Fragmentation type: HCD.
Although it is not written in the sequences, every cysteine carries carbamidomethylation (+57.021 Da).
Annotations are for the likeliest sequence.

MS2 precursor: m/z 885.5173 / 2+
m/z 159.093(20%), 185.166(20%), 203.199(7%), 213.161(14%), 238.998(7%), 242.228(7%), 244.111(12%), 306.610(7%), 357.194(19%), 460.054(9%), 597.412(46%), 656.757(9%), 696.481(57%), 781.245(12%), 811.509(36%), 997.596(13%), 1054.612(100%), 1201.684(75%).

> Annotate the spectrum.
597.412 y5, 696.481 y6, 811.509 y7, 997.596 y8, 1054.612 y9, 1201.684 y10, 213.161 b2, 185.166 a2, 244.111 GW internal, 357.194 LGW internal, 159.093 Imm-W

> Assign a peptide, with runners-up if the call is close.
LVLGWFGWDVPVILR (secure, 99%)